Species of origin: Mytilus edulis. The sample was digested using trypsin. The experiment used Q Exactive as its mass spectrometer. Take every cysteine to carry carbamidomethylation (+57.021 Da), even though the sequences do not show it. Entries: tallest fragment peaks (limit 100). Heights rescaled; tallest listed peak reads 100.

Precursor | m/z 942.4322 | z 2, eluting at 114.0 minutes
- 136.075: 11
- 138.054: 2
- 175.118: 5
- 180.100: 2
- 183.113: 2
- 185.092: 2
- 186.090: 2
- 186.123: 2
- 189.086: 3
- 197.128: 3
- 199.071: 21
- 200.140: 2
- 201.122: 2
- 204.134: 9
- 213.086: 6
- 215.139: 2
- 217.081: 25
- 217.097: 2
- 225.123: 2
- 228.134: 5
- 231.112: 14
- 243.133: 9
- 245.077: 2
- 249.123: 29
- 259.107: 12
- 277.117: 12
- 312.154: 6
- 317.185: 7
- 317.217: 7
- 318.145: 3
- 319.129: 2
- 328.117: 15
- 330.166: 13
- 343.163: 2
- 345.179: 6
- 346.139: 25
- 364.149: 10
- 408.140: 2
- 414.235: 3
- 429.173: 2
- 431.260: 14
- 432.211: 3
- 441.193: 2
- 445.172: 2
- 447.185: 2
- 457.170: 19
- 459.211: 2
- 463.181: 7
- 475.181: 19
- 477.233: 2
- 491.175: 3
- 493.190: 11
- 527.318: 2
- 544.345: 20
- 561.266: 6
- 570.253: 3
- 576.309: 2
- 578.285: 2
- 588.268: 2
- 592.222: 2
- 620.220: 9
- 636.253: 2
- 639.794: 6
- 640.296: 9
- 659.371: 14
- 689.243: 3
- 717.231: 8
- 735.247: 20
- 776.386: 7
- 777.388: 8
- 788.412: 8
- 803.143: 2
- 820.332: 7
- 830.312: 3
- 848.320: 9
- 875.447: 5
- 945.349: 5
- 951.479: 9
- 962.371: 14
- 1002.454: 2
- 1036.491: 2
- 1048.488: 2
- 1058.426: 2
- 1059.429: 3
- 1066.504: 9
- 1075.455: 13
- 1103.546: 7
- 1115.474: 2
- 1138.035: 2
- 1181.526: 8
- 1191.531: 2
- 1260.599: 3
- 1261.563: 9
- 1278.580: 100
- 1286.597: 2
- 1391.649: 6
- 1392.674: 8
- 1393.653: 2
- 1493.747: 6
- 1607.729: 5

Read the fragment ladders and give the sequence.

In neutral form, the 2+ precursor at m/z 942.4322 has a mass of 1882.850 Da.

y ions: C-terminus first, starting mass water plus a proton (19.018):
y2 204.134: +185.116 = a gap consistent with G + K
y3 317.217: +113.083 = L/I
y4 431.260: +114.043 = N
y5 544.345: +113.085 = L/I
y6 659.371: +115.026 = D
y7 788.412: +129.041 = E
y8 951.479: +163.067 = Y
y9 1066.504: +115.025 = D
y10 1181.526: +115.022 = D
y11 1278.580: +97.054 = P
y ion 1607.729: +329.149 = a gap that this step does not resolve
Gap from the last y ion to MH+: 276.13 = a gap consistent with E + F, or L/I + Y

Stepping through the b ions from the N-terminus, beginning from a proton (1.007):
b2 277.117: +276.110 = a gap consistent with E + F
b3 364.149: +87.032 = S
b4 493.190: +129.041 = E

b 493.190 plus y 1278.580 differs from the neutral mass plus two protons by 113.09 = L/I

Sequence with mass gaps: {276.110}SELPDDYEDLNL{185.116}. Any L could be I.

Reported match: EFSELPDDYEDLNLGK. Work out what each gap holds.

276.110: EF, 276.111 by calculation
185.116: GK, 185.116 by calculation
Its calculated mass is 1882.847 Da, and the precursor gives 1882.850.

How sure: 99%
Labelled peaks: 204.134 -> y2, 317.217 -> y3, 431.260 -> y4, 544.345 -> y5, 659.371 -> y6, 788.412 -> y7, 951.479 -> y8, 1066.504 -> y9, 1181.526 -> y10, 1278.580 -> y11, 639.794 -> y11(2+), 1607.729 -> y14, 277.117 -> b2, 364.149 -> b3, 493.190 -> b4, 186.123 -> y2-H2O, 414.235 -> y4-NH3, 527.318 -> y5-NH3, 1048.488 -> y9-H2O, 1261.563 -> y11-NH3, 259.107 -> b2-H2O, 346.139 -> b3-H2O, 475.181 -> b4-H2O, 588.268 -> b5-H2O, 249.123 -> a2, 185.092 -> int PD-CO, 189.086 -> int SE-CO, 199.071 -> int SE-H2O, 200.140 -> int LN-CO, 213.086 -> int PD, 215.139 -> int EL-CO, 217.081 -> int SE, 225.123 -> int EL-H2O, 228.134 -> int LN, 243.133 -> int EL, 245.077 -> int ED, 312.154 -> int SEL-H2O, 330.166 -> int SEL, 343.163 -> int DLN, 408.140 -> int DYE, 441.193 -> int LPDD, 477.233 -> int FSEL, 491.175 -> int PDDY, 620.220 -> int PDDYE, 735.247 -> int PDDYED, 136.075 -> Y immonium, 640.296 -> y11(2+)+i